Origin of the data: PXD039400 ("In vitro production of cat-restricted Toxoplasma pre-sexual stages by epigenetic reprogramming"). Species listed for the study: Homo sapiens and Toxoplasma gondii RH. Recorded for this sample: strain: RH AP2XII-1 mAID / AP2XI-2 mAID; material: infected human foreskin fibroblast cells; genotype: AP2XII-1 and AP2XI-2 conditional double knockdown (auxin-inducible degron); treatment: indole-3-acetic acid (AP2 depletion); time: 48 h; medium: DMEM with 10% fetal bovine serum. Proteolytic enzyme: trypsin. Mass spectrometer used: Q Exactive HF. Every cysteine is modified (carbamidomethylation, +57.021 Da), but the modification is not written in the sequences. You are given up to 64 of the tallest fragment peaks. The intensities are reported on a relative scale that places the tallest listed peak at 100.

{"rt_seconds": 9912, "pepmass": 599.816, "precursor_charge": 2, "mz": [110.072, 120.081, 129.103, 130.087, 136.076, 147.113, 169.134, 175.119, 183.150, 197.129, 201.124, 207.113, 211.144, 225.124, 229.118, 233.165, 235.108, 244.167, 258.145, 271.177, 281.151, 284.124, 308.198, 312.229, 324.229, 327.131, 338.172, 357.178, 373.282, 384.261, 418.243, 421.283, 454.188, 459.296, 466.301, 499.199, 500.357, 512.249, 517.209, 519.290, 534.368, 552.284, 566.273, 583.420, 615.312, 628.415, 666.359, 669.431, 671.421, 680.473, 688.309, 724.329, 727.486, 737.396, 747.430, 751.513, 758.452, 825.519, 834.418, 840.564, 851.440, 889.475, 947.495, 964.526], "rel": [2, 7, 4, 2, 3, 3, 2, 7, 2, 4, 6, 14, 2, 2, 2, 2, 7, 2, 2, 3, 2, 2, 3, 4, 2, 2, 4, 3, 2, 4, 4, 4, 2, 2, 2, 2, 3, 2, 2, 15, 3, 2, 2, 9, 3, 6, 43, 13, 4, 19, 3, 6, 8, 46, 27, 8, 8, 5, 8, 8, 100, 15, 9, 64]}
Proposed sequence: SFLNAFTSGVR (almost certain, 99%)
Calculated mass: 1197.6142 Da | Explained intensity: 58% | Backbone bonds with an ion: 7 of 10 | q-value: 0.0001
Annotation: 851.440 = y8; 964.526 = y9; 737.396 = y7; 666.359 = y6; 519.290 = y5; 207.113 = a2; 947.495 = y9-NH3; 834.418 = y8-NH3; 175.119 = y1; 235.108 = b2; 120.081 = imm(F); 418.243 = y4
Another precursor seems to contribute: DIQCLDSPDAPPILLK (3+), giving 147.113 = y1; 229.118 = b2; 357.178 = b3; 373.282 = y3; 517.209 = b4; 583.420 = y5; 680.473 = y6; 751.513 = y7